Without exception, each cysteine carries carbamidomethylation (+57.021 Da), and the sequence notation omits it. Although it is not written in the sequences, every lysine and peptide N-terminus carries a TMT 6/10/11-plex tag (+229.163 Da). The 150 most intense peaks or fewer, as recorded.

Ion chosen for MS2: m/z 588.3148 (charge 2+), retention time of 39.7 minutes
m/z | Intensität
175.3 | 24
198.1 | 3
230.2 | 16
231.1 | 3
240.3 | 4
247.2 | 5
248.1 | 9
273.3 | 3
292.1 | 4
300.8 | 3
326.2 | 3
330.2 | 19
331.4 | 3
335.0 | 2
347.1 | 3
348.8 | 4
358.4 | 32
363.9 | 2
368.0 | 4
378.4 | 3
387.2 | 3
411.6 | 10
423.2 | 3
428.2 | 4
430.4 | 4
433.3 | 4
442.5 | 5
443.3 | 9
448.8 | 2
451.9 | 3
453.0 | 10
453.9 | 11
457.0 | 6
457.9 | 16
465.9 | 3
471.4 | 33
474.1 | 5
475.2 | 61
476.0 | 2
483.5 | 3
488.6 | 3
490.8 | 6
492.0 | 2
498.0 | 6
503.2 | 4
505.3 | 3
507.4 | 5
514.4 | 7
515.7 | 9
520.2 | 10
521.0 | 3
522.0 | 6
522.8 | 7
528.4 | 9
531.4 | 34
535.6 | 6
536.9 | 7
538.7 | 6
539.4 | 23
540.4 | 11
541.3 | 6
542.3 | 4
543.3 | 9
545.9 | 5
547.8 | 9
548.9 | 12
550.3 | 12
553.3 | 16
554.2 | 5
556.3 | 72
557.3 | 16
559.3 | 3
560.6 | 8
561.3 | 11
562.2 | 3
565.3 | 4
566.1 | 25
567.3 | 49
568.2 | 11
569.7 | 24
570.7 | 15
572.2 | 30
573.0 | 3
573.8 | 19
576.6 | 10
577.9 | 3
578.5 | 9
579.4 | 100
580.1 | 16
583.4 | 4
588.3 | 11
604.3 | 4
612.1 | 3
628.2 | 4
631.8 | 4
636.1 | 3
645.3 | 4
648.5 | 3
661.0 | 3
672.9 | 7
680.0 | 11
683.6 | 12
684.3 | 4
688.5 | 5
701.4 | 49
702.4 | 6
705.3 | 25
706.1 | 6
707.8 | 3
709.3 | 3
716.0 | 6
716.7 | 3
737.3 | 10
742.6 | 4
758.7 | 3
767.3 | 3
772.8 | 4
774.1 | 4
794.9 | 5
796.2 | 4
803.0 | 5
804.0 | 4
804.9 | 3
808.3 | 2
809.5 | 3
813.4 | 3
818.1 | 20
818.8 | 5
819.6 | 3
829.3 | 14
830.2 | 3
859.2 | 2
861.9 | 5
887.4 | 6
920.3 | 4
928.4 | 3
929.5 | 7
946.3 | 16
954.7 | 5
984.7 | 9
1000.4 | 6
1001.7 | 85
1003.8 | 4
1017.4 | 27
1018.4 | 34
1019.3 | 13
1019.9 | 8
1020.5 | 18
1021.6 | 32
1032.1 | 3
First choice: QLTEQGDR (confidence 95%)
Formula: C45[13C]4H83N14[15N]O18 | Calculated mass: 1174.6145 Da | Precursor mass error: +0.5 ppm | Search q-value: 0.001 | Source protein: Uncharacterized protein (PAPYR_11871, A0ABQ8U8E3) | Residues: 907-914 | Protein's organism: Paratrimastix pyriformis
Ion assignments: p-H2O++ = 579.4; b7 = 1001.7; y4 = 475.2; b4 = 701.4; b2 = 471.4; b1 = 358.4; b3 = 572.2; y6 = 705.3; y1 = 175.3; a1 or y3-NH3 = 330.2; b5 = 829.3; a2 = 443.3; y6 M+1 = 706.1; b4 M+1 = 702.4; y5 = 604.3; y3 = 347.1; b5 M+1 = 830.2

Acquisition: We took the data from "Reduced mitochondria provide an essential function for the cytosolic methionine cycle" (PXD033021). Species of origin: Paratrimastix pyriformis. The sample was digested using trypsin. Spectra were recorded on Orbitrap Fusion using CID fragmentation. Fragment masses are of low resolution, good to about 0.5 m/z.